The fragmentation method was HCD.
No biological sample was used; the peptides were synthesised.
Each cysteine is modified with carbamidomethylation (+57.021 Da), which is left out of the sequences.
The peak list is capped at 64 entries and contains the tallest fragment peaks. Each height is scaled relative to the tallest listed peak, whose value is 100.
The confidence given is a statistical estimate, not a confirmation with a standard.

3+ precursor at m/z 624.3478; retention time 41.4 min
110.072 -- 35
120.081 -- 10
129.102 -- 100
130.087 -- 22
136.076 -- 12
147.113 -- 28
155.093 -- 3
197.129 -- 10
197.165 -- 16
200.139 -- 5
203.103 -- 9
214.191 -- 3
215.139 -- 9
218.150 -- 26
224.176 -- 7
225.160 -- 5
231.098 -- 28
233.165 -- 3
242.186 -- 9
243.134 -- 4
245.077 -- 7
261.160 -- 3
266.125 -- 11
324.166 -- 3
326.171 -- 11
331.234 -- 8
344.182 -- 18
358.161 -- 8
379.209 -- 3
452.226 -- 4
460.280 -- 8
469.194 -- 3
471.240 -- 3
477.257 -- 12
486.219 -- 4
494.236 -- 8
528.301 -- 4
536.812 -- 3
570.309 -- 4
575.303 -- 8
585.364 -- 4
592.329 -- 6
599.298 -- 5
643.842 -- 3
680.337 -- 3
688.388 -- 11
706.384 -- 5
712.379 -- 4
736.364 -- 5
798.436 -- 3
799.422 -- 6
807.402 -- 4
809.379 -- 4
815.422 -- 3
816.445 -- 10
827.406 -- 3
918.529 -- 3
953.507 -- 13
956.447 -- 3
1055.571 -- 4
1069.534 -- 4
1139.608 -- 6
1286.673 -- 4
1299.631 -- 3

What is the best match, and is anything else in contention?
KLTELFSVHQIDELAK
Confidence in the match: 99%
Competing matches: none found

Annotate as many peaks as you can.
110.07 is imm(H), 120.08 is imm(F), 129.10 is y1-H2O, 130.09 is y1-NH3, 147.11 is y1, 197.13 is LT-H2O internal, 200.14 is y2-H2O, 203.10 is TE-CO internal, 214.19 is a2, 215.14 is LT internal, 218.15 is y2, 224.18 is b2-H2O, 225.16 is b2-NH3, 231.10 is TE internal, 233.17 is LF-CO internal, 242.19 is b2, 243.13 is EL internal, 245.08 is DE internal, 261.16 is LF internal, 266.13 is HQ internal, 324.17 is SVH internal, 326.17 is LTE-H2O internal, 331.23 is y3, 344.18 is LTE internal, 358.16 is IDE internal, 379.21 is HQI internal, 452.23 is SVHQ internal, 460.28 is y4, 477.26 is y8++, 486.22 is QIDE internal, 494.24 is HQID internal, 528.30 is b9++, 570.31 is y10++, 575.30 is y5, 585.36 is b5, 592.33 is b10++, 643.84 is y11++, 688.39 is y6, 706.38 is b12++, 798.44 is y7-H2O, 799.42 is y7-NH3, 815.42 is y14++, 816.45 is y7, 918.53 is b8, 953.51 is y8, 1139.61 is y10, 1286.67 is y11

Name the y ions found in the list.
y1, y2, y3, y4, y5, y6, y7, y8, y10, y11 and y14.